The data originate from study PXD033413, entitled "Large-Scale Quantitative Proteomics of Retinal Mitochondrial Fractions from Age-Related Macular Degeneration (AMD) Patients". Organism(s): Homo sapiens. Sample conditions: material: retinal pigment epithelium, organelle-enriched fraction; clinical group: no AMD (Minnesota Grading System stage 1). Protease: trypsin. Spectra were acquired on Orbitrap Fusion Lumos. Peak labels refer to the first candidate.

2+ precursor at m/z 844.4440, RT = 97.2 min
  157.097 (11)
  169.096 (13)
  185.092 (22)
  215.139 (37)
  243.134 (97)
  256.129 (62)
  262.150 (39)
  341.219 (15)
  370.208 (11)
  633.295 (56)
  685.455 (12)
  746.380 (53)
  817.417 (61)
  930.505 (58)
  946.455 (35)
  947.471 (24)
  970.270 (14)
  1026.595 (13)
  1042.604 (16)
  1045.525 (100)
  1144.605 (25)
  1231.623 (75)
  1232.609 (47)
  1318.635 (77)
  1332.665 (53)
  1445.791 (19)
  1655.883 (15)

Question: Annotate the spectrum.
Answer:
y6	633.295
y7 +L	746.380
y8 +A	817.417
y9 +L	930.505
y10 +D	1045.525
y11 +V	1144.605
y12 +S	1231.623
y13 +T	1332.665
b2 +IE	243.134
a2	215.139

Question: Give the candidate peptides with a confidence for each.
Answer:
- IEITSVDLALGNETGR - 99%

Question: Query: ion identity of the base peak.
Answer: The ion y10 accounts for m/z 1045.525: the last 10 residues (DLALGNETGR), charge 1+.

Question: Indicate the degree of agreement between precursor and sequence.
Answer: Taking 844.4467 as the calculated m/z, the error equals -3.2 ppm.

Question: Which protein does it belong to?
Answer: Trafficking protein particle complex subunit 11 (TRAPPC11, Q7Z392), residues 682 to 697.

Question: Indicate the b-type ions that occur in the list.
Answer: b2.